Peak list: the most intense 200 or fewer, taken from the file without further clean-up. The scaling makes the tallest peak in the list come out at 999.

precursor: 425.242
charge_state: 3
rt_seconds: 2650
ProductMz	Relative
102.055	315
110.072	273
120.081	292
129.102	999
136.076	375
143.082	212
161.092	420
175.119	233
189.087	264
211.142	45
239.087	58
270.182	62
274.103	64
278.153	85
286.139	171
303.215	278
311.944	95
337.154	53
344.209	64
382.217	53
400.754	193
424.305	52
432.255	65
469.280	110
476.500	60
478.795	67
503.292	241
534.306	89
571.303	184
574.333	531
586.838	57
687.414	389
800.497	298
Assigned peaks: y1 +R 175.119 | y2 +K 303.215 | y3 +E 432.255 | y4 +A 503.292 | y5 +A 574.333 | y6 +L 687.414 | y6²⁺ 344.209 | y7 +L 800.497 | y7²⁺ 400.754 | y9²⁺ +GV 478.795 | y11²⁺ +SE 586.838 | b2 +TS 189.087 | y10-H2O²⁺ 534.306 | a2 161.092 | AA internal 143.082 | GVL internal 270.182 | SEG internal 274.103 | EGV internal 286.139 | imm. E 102.055
Peptide candidates: {"TSEGVLLAAEKR": "99%"}
PTMs: none
Monoisotopic mass: 1272.7038 Da
Share of listed intensity explained: 59%
Cleavages seen: 10 of 11
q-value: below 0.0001
From protein: Proteasome subunit alpha type-5 (pas-5, Q95008)
Residues whose order the peaks leave open: G4-V5

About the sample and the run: Source organism: Caenorhabditis elegans. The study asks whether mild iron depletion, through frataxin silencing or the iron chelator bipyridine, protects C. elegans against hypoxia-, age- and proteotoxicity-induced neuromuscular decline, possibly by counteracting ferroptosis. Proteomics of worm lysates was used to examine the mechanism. The digesting enzyme was trypsin. Acquisition instrument: Q Exactive.